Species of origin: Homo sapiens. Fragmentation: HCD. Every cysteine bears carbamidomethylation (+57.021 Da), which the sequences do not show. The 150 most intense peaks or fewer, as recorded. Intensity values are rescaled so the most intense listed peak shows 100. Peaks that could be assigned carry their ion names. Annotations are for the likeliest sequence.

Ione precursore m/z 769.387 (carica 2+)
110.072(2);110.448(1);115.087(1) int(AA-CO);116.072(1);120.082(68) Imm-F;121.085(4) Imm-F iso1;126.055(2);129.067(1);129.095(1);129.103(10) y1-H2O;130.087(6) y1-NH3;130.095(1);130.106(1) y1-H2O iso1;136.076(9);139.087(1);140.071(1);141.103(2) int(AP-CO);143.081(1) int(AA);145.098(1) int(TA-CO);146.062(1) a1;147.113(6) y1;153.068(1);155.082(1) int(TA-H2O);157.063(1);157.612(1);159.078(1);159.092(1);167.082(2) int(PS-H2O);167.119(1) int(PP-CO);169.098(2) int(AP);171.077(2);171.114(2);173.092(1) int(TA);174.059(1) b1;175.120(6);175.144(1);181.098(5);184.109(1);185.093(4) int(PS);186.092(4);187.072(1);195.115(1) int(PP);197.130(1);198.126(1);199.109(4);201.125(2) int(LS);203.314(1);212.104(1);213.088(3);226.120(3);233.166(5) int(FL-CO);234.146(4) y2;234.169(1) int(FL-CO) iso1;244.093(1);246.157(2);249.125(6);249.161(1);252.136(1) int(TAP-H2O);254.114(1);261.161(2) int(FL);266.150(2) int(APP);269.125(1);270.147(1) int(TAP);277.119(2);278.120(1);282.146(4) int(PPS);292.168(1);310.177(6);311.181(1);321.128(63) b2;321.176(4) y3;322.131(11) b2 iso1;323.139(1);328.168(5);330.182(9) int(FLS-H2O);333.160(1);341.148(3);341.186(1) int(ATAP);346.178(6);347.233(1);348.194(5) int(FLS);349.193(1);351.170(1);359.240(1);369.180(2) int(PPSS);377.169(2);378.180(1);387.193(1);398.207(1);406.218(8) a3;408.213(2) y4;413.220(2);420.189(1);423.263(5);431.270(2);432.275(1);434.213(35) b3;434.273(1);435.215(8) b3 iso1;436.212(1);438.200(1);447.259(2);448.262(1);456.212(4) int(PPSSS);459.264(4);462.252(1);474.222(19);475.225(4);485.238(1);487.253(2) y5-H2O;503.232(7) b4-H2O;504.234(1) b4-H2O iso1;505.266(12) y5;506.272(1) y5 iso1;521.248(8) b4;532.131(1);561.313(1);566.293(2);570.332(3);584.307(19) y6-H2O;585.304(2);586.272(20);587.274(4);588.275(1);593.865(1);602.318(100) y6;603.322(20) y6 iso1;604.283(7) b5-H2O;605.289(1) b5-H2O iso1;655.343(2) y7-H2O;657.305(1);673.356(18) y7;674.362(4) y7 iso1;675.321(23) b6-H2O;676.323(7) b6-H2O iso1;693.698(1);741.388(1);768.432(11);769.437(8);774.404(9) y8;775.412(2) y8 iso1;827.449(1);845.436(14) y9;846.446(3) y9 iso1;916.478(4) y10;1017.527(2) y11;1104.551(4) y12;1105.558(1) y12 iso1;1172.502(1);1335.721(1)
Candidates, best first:
1. [+42.0106]-MFLSTAATAPPSSSK: 0.99
Elemental formula: C67H108N16O23S; Calculated mass: 1536.7494 Da; Organism: Homo sapiens; Precursor neutral mass: 1536.759 Da